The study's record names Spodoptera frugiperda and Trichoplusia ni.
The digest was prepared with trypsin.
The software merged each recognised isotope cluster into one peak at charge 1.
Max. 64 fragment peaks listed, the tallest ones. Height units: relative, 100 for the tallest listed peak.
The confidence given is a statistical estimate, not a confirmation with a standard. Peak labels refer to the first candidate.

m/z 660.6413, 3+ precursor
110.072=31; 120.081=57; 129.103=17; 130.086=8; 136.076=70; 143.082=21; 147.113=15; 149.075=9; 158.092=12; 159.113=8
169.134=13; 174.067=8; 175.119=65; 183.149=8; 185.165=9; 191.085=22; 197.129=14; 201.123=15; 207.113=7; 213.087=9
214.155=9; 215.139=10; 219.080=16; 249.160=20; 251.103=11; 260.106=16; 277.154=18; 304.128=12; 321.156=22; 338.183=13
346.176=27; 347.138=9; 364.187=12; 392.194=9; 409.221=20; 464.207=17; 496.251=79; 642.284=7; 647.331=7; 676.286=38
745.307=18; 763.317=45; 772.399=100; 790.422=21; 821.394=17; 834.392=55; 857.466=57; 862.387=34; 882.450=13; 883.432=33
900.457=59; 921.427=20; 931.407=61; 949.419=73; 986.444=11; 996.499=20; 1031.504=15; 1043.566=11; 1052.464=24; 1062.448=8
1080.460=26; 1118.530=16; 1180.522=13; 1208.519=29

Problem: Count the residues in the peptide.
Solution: Residues: 16.

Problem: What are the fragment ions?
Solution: 120.081 [imm F] | 136.076 [imm Y] | 158.092 [y1-NH3] | 175.119 [y1] | 191.085 [internal SM-CO] | 213.087 [internal PD] | 219.080 [internal SM] | 249.160 [internal LY-CO] | 251.103 [internal YS] | 260.106 [internal MQ] | 277.154 [internal LY] | 321.156 [y2-NH3] | 338.183 [y2] | 346.176 [internal LYS-H2O] | 347.138 [internal SMQ] | 364.187 [internal LYS] | 392.194 [y3-NH3] | 409.221 [y3] | 464.207 [b3] | 496.251 [y4] | 642.284 [y5-NH3] | 676.286 [b5] | 745.307 [b6-H2O] | 763.317 [b6] | 772.399 [y6] | 834.392 [a7] | 862.387 [b7] | 882.450 [y7-H2O] | 883.432 [y7-NH3] | 900.457 [y7] | 921.427 [a8] | 931.407 [b8-H2O] | 949.419 [b8] | 1031.504 [y8] | 1052.464 [a9] | 1062.448 [b9-H2O] | 1080.460 [b9] | 1118.530 [y9] | 1180.522 [a10] | 1208.519 [b10]

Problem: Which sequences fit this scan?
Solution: FC(cam)RPDSVSMQLYSAYR
P(correct): 99%

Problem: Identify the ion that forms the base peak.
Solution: It is y6 at m/z 772.399: the last 6 residues (LYSAYR), charge 1+.

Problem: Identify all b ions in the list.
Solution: b3, b5, b6, b7, b8, b9 and b10.